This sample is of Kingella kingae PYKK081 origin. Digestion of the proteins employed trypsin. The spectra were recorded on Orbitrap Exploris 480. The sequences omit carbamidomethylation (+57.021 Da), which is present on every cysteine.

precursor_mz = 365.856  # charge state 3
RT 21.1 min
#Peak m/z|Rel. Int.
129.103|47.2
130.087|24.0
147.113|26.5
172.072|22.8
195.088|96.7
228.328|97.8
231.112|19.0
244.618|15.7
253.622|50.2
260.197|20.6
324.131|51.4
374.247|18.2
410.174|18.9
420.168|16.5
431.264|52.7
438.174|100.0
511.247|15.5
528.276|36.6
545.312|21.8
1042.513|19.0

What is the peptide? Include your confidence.
1) GHENLNGNLK 0.99

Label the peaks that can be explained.
129.10  y1-H2O
130.09  y1-NH3
147.11  y1
172.07  internal-NG
195.09  b2
260.20  y2
324.13  b3
410.17  b8-NH3 2+
420.17  b4-H2O
431.26  y4
438.17  b4
528.28  y5-NH3
545.31  y5

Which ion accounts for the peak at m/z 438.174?
The m/z 438.174 peak is b4, meaning the first 4 residues (GHEN), charge 1+.

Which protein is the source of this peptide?
Porin (porB_1, A0AAX2J0H0), residues 57 to 66; number of other genes with the same peptide: 1.

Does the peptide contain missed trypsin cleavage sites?
None present.

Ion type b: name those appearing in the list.
b2, b3 and b4.